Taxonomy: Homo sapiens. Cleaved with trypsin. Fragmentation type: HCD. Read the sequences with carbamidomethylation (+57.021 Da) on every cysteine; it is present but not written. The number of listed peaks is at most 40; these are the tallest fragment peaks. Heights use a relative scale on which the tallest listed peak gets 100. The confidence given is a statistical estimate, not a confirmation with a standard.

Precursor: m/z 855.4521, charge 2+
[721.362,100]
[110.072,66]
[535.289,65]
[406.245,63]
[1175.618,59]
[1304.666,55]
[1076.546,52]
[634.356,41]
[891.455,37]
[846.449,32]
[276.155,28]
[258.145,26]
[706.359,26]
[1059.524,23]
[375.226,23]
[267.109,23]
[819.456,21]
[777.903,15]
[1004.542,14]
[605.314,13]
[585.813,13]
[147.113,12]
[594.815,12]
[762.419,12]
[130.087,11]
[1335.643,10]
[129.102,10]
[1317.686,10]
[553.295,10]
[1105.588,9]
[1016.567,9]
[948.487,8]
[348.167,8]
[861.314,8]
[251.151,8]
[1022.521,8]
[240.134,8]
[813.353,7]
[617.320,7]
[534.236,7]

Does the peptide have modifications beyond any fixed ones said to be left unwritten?
The answer is yes: acetylation on the N-terminus.

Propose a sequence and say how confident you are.
[Acetyl]-LLHEVQELTTEVEK
Estimated confidence: very strong

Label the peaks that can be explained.
| m/z | ion |
|---|---|
| 110.072 | imm(H) |
| 129.102 | y1-18 |
| 130.087 | y1-17 |
| 147.113 | y1 |
| 251.151 | int LH |
| 258.145 | y2-18 |
| 267.109 | int HE |
| 276.155 | y2 |
| 375.226 | y3 |
| 406.245 | b3 |
| 535.289 | b4 |
| 553.295 | b9^2+ |
| 594.815 | b10-18^2+ |
| 605.314 | y5 |
| 634.356 | b5 |
| 706.359 | y6 |
| 721.362 | y12^2+ |
| 762.419 | b6 |
| 777.903 | y13^2+ |
| 819.456 | y7 |
| 846.449 | prec-18^2+ |
| 891.455 | b7 |
| 948.487 | y8 |
| 1004.542 | b8 |
| 1059.524 | y9-17 |
| 1076.546 | y9 |
| 1105.588 | b9 |
| 1175.618 | y10 |
| 1304.666 | y11 |
| 1317.686 | b11-18 |

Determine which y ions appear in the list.
y1, y2, y3, y5, y6, y7, y8, y9, y10, y11, y12 and y13.